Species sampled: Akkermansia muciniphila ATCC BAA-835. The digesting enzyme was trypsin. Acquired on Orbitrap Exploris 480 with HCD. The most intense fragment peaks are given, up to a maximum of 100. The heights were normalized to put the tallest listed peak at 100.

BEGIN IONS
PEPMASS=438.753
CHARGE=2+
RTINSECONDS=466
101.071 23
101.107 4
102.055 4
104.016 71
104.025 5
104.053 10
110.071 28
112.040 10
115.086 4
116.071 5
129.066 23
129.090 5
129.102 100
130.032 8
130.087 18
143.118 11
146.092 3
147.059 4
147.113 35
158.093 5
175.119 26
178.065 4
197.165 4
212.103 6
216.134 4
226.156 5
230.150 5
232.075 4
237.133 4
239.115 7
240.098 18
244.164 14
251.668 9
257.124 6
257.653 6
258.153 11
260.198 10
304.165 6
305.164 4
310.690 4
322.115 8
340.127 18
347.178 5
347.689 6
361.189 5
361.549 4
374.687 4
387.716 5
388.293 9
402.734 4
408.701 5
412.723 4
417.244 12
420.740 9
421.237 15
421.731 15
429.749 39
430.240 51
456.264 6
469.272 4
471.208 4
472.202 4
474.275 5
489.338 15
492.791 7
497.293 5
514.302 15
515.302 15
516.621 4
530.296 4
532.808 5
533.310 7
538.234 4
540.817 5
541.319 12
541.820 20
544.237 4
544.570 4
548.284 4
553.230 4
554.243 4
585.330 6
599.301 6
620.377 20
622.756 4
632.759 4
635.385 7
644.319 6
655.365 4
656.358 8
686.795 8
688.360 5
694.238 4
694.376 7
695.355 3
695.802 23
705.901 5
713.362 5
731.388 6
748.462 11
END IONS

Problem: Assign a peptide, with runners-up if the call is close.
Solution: QQMTKLK (0.99)

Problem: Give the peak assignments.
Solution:
- y1, 147.113
- y2, 260.198
- y3, 388.293
- y4, 489.338
- y5, 620.377
- y5^2+, 310.690
- b2, 257.124
- y1-18, 129.102
- y1-17, 130.087
- b2-18, 239.115
- b2-17, 240.098
- b4-18, 471.208
- b5-18, 599.301
- b6-17, 713.362
- a1, 101.071
- precursor-18^2+, 429.749
- precursor-17^2+, 430.240
- MTK internal, 361.189
- MTKL internal, 474.275
- imm(K), 101.107
- imm(M), 104.053

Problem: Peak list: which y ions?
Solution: y1, y2, y3, y4 and y5.

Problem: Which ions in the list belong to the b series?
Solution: b2.

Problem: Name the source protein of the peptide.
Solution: Large ribosomal subunit protein uL13 (rplM, B2URH4), residues 117 to 123.

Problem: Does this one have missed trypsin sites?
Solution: The enzyme failed to cut after K5, giving a count of 1.